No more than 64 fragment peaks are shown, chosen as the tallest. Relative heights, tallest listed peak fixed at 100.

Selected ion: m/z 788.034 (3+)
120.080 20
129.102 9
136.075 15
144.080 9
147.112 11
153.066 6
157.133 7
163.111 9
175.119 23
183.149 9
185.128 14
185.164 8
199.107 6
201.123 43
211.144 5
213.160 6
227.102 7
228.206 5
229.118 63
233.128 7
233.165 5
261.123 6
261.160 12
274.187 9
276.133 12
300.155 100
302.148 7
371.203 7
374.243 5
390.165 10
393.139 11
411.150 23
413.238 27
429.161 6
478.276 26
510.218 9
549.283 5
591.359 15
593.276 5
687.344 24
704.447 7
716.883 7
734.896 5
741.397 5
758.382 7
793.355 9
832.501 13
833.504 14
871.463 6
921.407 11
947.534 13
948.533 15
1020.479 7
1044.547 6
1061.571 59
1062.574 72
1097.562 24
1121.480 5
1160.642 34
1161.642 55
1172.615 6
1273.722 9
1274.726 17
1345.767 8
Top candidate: [-17.0265]-QESTVSFNPYEPELAPWAADK
Probability correct: 0.90
Modified residues: cyclisation to pyroglutamate on the N-terminus
Formula: C108H152N24O36
Calculated monoisotopic mass: 2361.0801 Da
Explained intensity: 16%
Backbone bonds with an ion: 6 of 20
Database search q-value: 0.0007
From protein: Tyrosine-protein kinase SYK (SYK, P43405)
Residues: 314-334
Measured neutral mass: 2361.080 Da
Order not fixed by the main ion series: Q1-T4, V5-E11, P12-E13, P16-D20
Matched peaks:
120.080 20 Imm-F
129.102 9 y1-H2O
136.075 15 Imm-Y
144.080 9 none
147.112 11 y1
153.066 6 none
157.133 7 none
163.111 9 none
175.119 23 none
183.149 9 none
185.128 14 none
185.164 8 none
199.107 6 none
201.123 43 none
211.144 5 none
213.160 6 none
227.102 7 none
228.206 5 none
229.118 63 none
233.128 7 none
233.165 5 none
261.123 6 none
261.160 12 none
274.187 9 none
276.133 12 none
300.155 100 none
302.148 7 none
371.203 7 none
374.243 5 none
390.165 10 none
393.139 11 none
411.150 23 b4-H2O
413.238 27 none
429.161 6 b4
478.276 26 none
510.218 9 b5-H2O
549.283 5 y10++
591.359 15 none
593.276 5 none
687.344 24 y6
704.447 7 none
716.883 7 none
734.896 5 none
741.397 5 none
758.382 7 y7
793.355 9 none
832.501 13 none
833.504 14 none
871.463 6 y8
921.407 11 none
947.534 13 none
948.533 15 none
1020.479 7 none
1044.547 6 none
1061.571 59 none
1062.574 72 none
1097.562 24 y10
1121.480 5 none
1160.642 34 none
1161.642 55 none
1172.615 6 none
1273.722 9 none
1274.726 17 none
1345.767 8 none

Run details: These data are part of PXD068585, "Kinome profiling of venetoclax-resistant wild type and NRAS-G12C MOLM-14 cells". The sample comes from Homo sapiens. Conditions of this sample: strain: MOLM-14; material: cells; genotype: NRAS G12C; extract: multiplexed kinase inhibitor bead enrichment. Digestion: trypsin. MS2 spectra: HCD, acquired on Q Exactive HF.